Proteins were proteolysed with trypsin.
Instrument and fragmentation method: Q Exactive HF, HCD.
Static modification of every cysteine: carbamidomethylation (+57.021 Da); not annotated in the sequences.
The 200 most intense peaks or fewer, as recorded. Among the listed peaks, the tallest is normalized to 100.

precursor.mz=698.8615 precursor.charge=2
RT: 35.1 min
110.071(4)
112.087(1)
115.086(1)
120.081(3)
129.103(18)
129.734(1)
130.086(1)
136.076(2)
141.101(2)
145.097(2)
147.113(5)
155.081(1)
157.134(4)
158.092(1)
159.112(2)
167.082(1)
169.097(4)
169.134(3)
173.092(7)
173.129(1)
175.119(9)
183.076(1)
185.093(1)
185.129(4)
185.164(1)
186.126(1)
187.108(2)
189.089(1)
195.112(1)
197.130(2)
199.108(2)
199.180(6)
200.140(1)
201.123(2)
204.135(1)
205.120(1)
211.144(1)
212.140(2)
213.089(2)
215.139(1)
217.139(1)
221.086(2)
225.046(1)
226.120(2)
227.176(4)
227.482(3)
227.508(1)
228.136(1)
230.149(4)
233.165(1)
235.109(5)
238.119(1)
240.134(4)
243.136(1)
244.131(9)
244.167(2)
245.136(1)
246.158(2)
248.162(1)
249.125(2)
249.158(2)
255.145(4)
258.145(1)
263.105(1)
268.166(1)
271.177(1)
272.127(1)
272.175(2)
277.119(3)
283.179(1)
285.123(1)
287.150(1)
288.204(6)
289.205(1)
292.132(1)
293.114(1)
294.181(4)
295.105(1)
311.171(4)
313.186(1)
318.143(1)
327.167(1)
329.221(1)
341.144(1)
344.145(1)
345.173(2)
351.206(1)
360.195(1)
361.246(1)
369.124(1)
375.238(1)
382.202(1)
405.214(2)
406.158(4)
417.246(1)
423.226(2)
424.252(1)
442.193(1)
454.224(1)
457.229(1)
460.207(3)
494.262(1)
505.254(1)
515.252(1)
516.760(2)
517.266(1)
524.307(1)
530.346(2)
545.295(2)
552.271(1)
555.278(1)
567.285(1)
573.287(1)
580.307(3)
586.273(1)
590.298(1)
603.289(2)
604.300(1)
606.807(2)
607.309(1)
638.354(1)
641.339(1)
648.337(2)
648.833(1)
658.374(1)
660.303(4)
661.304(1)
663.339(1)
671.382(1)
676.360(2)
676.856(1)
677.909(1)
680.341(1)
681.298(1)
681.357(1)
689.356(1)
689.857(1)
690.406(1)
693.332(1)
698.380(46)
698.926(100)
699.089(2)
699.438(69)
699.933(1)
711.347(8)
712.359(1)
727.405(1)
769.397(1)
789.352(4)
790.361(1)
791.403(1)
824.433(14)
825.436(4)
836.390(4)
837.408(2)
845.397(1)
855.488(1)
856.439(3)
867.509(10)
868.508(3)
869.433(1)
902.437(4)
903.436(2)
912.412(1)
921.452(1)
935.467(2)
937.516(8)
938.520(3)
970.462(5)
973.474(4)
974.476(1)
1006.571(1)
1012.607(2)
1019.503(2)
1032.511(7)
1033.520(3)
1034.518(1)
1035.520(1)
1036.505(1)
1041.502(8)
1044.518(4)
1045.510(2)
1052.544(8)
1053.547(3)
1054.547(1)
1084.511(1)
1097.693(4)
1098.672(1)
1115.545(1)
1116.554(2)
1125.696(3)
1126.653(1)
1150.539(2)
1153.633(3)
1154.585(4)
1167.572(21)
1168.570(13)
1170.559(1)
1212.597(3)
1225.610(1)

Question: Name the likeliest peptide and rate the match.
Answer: TKDDIIMYEIR
Posterior probability: 99%
Could also be: none close

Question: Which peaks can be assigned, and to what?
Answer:
y9 1167.572
y6 824.433
y9 13C 1168.570
y1 175.119
y5 711.347
y8 1052.544
y7 937.516
y2 288.204
b2 230.149
y6 13C 825.436
y7 13C 938.520
b4 460.207
y8 13C 1053.547
y4 580.307
b2-H2O 212.140
y10^2 648.337
b3 345.173
b10-NH3^2 603.289
a5 545.295
immonium Y 136.076
y9-NH3 1150.539
int. DDI 344.145
b5 573.287
y2-NH3 271.177
b4-H2O 442.193
y1-NH3 158.092
y5-H2O 693.332
y3 417.246
immonium R-NH3 112.087
b5^2 287.150
int. DDII 457.229
y8 13C2 1054.547
y10^2 13C 648.833
b5-H2O 555.278
b3-H2O 327.167
y2 13C 289.205